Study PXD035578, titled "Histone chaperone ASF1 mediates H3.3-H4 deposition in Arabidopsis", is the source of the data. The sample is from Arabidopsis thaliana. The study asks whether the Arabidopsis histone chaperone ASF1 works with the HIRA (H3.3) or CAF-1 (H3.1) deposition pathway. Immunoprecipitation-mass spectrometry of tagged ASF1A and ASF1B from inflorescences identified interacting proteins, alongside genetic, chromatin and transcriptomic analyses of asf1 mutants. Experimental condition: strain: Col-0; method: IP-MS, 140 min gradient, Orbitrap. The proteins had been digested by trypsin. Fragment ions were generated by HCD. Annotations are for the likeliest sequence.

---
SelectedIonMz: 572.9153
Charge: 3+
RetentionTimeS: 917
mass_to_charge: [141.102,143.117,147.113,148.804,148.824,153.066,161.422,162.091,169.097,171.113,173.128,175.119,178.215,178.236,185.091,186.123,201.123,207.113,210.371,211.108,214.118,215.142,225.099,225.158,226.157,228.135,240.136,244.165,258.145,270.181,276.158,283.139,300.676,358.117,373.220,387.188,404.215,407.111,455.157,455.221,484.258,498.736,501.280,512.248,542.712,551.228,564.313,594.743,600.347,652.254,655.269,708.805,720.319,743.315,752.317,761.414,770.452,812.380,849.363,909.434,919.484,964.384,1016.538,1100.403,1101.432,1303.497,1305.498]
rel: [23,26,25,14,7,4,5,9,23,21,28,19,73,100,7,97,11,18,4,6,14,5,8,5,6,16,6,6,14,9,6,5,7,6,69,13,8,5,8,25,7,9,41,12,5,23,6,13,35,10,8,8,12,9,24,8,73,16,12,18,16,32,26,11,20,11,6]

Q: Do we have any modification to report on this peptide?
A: Nope.

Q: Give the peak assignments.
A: 147.11 y_1, 186.12 a_2, 214.12 b_2, 258.15 y_2-H2O, 276.16 y_2, 283.14 b_3-H2O, 387.19 y_3-NH3, 404.22 y_3, 455.16 internal DSHD, 542.71 y_9-NH3^2, 551.23 y_9^2, 594.74 y_10^2, 652.25 y_11^2, 708.81 y_12^2, 720.32 y_6, 743.32 y_13-H2O^2, 752.32 y_13^2, 849.36 y_7, 964.38 y_8, 1101.43 y_9, 1303.50 y_11

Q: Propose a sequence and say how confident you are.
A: NVSLDSHDENSDQEK
Match probability: 0.99